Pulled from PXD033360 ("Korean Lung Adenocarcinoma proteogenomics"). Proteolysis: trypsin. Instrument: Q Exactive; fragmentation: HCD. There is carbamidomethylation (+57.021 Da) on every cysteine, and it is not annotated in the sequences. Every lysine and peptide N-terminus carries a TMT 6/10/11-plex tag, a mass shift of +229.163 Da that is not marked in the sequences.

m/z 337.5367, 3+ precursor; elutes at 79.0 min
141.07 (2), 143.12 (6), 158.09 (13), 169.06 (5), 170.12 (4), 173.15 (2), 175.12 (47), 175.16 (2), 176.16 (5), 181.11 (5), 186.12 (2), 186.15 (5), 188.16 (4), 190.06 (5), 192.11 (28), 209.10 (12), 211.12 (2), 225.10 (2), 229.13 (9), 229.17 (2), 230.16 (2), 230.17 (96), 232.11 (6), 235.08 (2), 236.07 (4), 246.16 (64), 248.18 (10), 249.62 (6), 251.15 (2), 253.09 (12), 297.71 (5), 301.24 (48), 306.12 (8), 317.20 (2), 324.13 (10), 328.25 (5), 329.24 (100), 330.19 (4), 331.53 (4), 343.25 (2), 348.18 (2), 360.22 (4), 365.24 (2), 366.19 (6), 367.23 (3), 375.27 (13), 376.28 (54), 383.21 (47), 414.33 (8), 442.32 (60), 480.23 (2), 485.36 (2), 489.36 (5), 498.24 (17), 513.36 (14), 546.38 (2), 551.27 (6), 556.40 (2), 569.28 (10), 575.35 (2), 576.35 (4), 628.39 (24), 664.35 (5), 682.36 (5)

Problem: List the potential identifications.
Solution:
1. VLADHAR	99%

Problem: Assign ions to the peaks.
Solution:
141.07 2 ?
143.12 6 ?
158.09 13 y1-17
169.06 5 ?
170.12 4 ?
173.15 2 ?
175.12 47 y1
175.16 2 ?
176.16 5 ?
181.11 5 int(HA-28)
186.12 2 ?
186.15 5 ?
188.16 4 ?
190.06 5 ?
192.11 28 y3(2+)
209.10 12 int(HA)
211.12 2 ?
225.10 2 int(DH-28)
229.13 9 y2-17
229.17 2 ?
230.16 2 ?
230.17 96 whole tag
232.11 6 ?
235.08 2 ?
236.07 4 ?
246.16 64 y2
248.18 10 ?
249.62 6 y4(2+)
251.15 2 ?
253.09 12 int(DH)
297.71 5 ?
301.24 48 a1
306.12 8 ?
317.20 2 ?
324.13 10 int(ADH)
328.25 5 ?
329.24 100 b1
330.19 4 ?
331.53 4 precursor-18(3+)
343.25 2 ?
348.18 2 ?
360.22 4 ?
365.24 2 ?
366.19 6 y3-17
367.23 3 ?
375.27 13 ?
376.28 54 ?
383.21 47 y3
414.33 8 a2
442.32 60 b2
480.23 2 y4-18
485.36 2 a3
489.36 5 ?
498.24 17 y4
513.36 14 b3
546.38 2 ?
551.27 6 y5-18
556.40 2 ?
569.28 10 y5
575.35 2 ?
576.35 4 ?
628.39 24 b4
664.35 5 y6-18
682.36 5 y6

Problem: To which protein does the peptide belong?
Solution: Alanine--tRNA ligase, cytoplasmic (AARS1, P49588), residues 297 to 303.

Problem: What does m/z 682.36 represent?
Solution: The signal at m/z 682.36 corresponds to y6, namely the last 6 residues (LADHAR), charge 1+.

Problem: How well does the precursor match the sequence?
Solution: The expected m/z is 337.5363, making the error +1.1 ppm.

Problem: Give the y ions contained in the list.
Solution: y1, y2, y3, y4, y5 and y6.